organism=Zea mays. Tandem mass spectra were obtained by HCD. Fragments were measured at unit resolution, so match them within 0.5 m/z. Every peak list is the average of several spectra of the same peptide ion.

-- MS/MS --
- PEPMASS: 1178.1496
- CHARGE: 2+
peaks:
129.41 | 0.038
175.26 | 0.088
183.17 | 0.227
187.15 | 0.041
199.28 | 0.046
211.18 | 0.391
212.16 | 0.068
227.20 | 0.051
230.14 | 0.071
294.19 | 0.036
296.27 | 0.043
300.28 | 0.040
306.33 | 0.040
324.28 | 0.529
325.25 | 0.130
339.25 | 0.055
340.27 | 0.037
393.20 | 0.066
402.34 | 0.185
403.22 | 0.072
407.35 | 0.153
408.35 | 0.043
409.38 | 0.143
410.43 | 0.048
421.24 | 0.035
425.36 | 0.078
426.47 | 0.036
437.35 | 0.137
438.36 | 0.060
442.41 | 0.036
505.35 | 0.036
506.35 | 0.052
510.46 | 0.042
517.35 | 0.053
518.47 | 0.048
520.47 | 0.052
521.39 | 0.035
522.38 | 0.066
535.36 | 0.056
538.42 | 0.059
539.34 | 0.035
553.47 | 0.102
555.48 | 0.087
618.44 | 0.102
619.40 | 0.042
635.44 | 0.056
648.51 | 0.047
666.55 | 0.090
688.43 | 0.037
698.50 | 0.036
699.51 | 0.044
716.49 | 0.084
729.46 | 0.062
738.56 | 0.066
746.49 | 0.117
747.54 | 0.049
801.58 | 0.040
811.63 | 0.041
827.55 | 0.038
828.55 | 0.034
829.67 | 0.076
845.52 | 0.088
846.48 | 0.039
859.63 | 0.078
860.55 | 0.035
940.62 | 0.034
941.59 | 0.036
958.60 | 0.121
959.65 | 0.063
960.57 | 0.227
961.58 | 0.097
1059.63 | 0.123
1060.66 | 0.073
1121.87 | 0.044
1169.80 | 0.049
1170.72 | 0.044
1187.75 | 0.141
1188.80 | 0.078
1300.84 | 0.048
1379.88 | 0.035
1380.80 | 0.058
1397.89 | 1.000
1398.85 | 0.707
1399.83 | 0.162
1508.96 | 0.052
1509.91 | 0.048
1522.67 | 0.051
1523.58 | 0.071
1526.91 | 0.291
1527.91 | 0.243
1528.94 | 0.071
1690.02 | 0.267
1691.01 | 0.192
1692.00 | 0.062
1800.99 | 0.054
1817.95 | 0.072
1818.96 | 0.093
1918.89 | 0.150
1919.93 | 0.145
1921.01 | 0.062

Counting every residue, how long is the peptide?
The peptide is 20 residues long.

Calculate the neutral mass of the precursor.
In daltons, 2354.285, from (m/z − 1.00728) × 2.

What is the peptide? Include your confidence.
LPLITQYEPIQVTLQTDQVR (prob. 0.99)

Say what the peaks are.
| m/z | ion |
|---|---|
| 175.26 | y1 |
| 183.17 | a2 |
| 211.18 | b2 |
| 296.27 | a3 |
| 306.33 | b3-H2O |
| 324.28 | b3 |
| 402.34 | y3 |
| 403.22 | y3 M+1 |
| 409.38 | a4 |
| 437.35 | b4 |
| 510.46 | a5 |
| 517.35 | y4 |
| 520.47 | b5-H2O |
| 538.42 | b5 |
| 618.44 | y5 |
| 619.40 | y5 M+1 |
| 648.51 | b6-H2O |
| 666.55 | b6 |
| 699.51 | y12^2 |
| 729.46 | y6-NH3 |
| 746.49 | y6 |
| 747.54 | y6 M+1 |
| 801.58 | a7 |
| 811.63 | b7-H2O |
| 829.67 | b7 |
| 845.52 | y14^2 |
| 859.63 | y7 |
| 860.55 | y7 M+1 |
| 940.62 | b8-H2O |
| 941.59 | b8-NH3 |
| 958.60 | b8 |
| 959.65 | b8 M+1 |
| 960.57 | y8 |
| 961.58 | y8 M+1 |
| 1059.63 | y9 |
| 1060.66 | y9 M+1 |
| 1121.87 | y19^2 |
| 1187.75 | y10 |
| 1188.80 | y10 M+1 |
| 1300.84 | y11 |
| 1379.88 | y12-H2O |
| 1380.80 | y12-NH3 |
| 1397.89 | y12 |
| 1398.85 | y12 M+1 |
| 1508.96 | y13-H2O |
| 1526.91 | y13 |
| 1527.91 | y13 M+1 |
| 1690.02 | y14 |
| 1691.01 | y14 M+1 |
| 1800.99 | y15-NH3 |
| 1817.95 | y15 |
| 1818.96 | y15 M+1 |
| 1918.89 | y16 |
| 1919.93 | y16 M+1 |

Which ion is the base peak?
mz=1397.89; ion=y12; description=the last 12 residues (PIQVTLQTDQVR), charge 1+